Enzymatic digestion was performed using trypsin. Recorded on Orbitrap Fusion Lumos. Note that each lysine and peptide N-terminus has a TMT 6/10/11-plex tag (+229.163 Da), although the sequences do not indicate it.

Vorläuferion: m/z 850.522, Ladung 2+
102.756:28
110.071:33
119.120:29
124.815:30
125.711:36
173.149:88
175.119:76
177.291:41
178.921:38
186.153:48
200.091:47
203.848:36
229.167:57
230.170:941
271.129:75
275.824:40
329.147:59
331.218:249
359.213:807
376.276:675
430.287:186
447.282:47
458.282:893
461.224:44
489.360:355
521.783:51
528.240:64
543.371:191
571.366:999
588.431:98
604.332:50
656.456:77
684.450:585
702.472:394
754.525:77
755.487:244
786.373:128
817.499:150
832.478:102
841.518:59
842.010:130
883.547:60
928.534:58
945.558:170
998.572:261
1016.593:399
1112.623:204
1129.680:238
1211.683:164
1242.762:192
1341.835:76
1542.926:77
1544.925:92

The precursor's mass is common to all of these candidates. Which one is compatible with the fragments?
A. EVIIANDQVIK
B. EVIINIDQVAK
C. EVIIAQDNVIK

C, EVIIAQDNVIK. Matched b and y ions by option: 15 for A, 9 for B and 19 for C.

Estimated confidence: near certain, 99%
Annotated peaks:
230.170 → tag ion
329.147 → int DNV
331.218 → a1
359.213 → b1
376.276 → y1
430.287 → a2
458.282 → b2
489.360 → y2
543.371 → a3
571.366 → b3
588.431 → y3
656.456 → a4
684.450 → b4
702.472 → y4
755.487 → b5
817.499 → y5
841.518 → precursor-H2O²⁺
842.010 → precursor-NH3²⁺
883.547 → b6
928.534 → y6-NH3
945.558 → y6
998.572 → b7
1016.593 → y7
1112.623 → b8
1129.680 → y8
1211.683 → b9
1242.762 → y9
1341.835 → y10